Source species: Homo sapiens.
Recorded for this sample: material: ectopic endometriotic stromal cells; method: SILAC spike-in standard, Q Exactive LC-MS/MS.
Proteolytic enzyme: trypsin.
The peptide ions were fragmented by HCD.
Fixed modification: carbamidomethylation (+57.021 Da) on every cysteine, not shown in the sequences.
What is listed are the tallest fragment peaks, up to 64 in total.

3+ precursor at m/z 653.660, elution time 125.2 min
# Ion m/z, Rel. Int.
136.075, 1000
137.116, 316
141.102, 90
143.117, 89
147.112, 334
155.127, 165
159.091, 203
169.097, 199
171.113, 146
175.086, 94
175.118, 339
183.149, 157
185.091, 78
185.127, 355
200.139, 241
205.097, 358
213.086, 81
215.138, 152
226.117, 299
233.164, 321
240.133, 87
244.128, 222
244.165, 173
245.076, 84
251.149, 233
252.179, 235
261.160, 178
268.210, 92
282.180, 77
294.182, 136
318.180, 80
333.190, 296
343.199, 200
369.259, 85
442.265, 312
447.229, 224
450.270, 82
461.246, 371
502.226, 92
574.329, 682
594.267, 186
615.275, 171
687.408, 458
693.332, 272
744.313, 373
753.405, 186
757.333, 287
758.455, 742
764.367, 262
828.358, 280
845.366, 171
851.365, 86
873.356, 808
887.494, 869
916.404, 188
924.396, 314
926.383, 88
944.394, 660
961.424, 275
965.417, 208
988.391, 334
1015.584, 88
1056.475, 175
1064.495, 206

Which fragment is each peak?
y1+: 175.118
y3+: 333.190
int(KEAL): 442.265
y4+: 461.246
y5+: 574.329
b5+: 615.275
y6+: 687.408
b12++: 693.332
b6+: 744.313
y7+: 758.455
a7+: 845.366
b7+: 873.356
y8+: 887.494
a8+: 916.404
b8-H2O+: 926.383
b8+: 944.394
y9+: 1015.584

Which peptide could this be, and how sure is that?
ERQ[Deamidated]EAEEAKEALLQASR
Estimated confidence: 99%

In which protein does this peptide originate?
Moesin (MSN, P26038), residues 392 to 408.

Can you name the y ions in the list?
y1, y3, y4, y5, y6, y7, y8 and y9.

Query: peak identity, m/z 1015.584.
m/z 1015.584 corresponds to y9+, i.e. the last 9 residues (KEALLQASR), charge 1+.